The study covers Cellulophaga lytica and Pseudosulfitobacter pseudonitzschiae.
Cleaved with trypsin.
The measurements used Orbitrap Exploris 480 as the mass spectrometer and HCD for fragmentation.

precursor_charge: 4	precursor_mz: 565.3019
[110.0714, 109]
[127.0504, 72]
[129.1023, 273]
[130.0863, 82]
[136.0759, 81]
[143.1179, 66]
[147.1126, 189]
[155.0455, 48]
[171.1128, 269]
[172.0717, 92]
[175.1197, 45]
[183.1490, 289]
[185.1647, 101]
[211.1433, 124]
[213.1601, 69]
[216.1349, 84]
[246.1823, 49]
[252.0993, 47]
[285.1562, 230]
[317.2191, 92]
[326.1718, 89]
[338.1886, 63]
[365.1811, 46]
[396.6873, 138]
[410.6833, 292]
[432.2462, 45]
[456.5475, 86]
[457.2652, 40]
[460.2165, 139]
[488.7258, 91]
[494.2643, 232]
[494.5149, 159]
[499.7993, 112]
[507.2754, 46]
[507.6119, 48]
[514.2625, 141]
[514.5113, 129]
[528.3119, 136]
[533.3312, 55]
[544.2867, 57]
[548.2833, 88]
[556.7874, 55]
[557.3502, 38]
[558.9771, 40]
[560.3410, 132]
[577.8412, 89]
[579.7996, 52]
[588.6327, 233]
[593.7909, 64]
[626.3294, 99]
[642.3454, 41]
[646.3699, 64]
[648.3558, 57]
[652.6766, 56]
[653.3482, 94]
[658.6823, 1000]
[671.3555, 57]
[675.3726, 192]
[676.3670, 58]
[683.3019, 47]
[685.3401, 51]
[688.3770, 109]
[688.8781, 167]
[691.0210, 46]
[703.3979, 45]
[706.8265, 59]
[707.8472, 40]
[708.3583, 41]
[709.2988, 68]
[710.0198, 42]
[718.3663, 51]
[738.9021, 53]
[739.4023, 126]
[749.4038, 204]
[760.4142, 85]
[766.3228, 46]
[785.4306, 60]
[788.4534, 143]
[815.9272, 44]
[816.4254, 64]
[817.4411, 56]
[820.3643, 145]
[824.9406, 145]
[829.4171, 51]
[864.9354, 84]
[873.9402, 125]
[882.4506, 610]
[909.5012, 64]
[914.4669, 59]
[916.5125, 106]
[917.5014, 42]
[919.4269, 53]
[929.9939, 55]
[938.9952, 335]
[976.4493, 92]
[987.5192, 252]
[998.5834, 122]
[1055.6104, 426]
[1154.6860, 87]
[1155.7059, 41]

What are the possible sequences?
IGNPLDENNHVGPIIDKDAVK (prob. 99%)

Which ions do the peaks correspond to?
ion	m/z
y1 +K	147.1126
y2 +V	246.1823
y3 +A	317.2191
y4 +D	432.2462
y5 +K	560.3410
y6 +D	675.3726
y6 2+	338.1886
y7 +I	788.4534
y9 +PI	998.5834
y9 2+	499.7993
y10 +G	1055.6104
y10 2+	528.3119
y11 +V	1154.6860
y11 2+	577.8412
y12 2+ +H	646.3699
y13 2+ +N	703.3979
y14 2+ +N	760.4142
y14 3+	507.2754
y15 2+ +E	824.9406
y16 2+ +D	882.4506
y16 3+	588.6327
y17 2+ +L	938.9952
y17 3+	626.3294
y18 2+ +P	987.5192
y18 3+	658.6823
y18 4+	494.2643
b2 +IG	171.1128
b3 +N	285.1562
y1-H2O	129.1023
y1-NH3	130.0863
y15-H2O 2+	815.9272
y15-NH3 2+	816.4254
y16-NH3 2+	873.9402
y17-H2O 2+	929.9939
b4-NH3	365.1811
a2	143.1179
int(GN)	172.0717
int(PL-CO)	183.1490
int(PL)	211.1433
int(PLD)	326.1718
int(PLDENN)	683.3019
imm. H	110.0714
y18 4+ M+1	494.5149
y14 3+ M+1	507.6119